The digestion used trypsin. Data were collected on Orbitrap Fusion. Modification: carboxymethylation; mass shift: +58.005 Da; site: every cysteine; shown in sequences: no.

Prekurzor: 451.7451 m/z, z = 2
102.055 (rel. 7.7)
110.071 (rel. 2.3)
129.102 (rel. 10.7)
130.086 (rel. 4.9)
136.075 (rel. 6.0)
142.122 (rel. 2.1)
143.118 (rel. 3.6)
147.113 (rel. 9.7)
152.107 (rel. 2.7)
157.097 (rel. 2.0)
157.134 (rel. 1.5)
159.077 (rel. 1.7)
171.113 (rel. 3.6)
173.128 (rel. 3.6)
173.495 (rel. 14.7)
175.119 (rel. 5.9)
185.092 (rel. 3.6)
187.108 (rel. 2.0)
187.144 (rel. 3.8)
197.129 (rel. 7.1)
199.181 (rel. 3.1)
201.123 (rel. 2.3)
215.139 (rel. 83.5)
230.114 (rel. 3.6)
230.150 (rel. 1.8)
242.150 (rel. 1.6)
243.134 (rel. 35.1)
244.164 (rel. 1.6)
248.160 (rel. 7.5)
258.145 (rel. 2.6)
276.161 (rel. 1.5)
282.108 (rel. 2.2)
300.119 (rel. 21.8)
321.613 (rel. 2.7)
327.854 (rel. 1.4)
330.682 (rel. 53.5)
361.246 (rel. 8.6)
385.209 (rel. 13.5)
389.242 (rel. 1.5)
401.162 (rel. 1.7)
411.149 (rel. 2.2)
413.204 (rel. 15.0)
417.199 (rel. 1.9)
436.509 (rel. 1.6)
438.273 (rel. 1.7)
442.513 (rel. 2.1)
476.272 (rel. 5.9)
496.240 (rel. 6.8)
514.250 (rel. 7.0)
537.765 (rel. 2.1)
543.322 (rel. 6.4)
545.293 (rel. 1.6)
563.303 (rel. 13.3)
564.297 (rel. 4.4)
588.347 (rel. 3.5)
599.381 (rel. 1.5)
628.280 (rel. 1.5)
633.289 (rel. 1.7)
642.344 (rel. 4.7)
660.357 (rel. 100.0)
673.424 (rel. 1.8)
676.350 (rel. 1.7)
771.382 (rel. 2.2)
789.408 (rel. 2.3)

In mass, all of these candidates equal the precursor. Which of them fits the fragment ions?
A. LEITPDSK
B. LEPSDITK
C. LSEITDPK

Choose B, LEPSDITK.

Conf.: firm
Ion assignments: 660.357 is y6+ | 215.139 is a2+ | 330.682 is y6++ | 243.134 is b2+ | 300.119 is int(PSD) | 413.204 is int(PSDI) | 563.303 is y5+ | 129.102 is y1-H2O+ | 147.113 is y1+ | 361.246 is y3+ | 102.055 is immonium E | 248.160 is y2+ | 514.250 is int(PSDIT) | 476.272 is y4+ | 130.086 is y1-NH3+ | 642.344 is y6-H2O+ | 185.092 is int(PS) | 771.382 is y7-H2O+ | 282.108 is int(PSD-H2O) | 157.097 is int(PS-CO) | 417.199 is int(SDIT) | 230.150 is y2-H2O+ | 545.293 is y5-H2O+